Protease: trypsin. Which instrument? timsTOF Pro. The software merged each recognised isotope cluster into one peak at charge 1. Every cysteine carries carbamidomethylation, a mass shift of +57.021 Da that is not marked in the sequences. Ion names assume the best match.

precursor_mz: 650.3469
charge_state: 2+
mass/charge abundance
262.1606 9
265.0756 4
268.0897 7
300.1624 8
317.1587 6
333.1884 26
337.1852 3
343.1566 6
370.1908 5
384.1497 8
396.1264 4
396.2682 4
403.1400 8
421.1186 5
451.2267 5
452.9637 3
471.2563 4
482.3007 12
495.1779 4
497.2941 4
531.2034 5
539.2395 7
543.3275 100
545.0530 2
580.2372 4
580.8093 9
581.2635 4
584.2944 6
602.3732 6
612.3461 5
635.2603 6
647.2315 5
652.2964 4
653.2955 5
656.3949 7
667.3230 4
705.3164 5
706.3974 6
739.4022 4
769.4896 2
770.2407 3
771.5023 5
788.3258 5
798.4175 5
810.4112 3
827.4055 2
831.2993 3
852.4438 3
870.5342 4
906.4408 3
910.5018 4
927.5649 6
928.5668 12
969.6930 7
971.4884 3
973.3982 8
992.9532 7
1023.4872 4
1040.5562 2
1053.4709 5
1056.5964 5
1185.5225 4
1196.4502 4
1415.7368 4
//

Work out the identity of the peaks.
333.1884: y2+; 543.3275: y4+; 769.4896: y6+; 870.5342: y7+; 927.5649: y8+; 1056.5964: y9+; 531.2034: b5+

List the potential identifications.
DQEGTLLPLWK
Assignment confidence: 0.99

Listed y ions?
y2, y4, y6, y7, y8 and y9.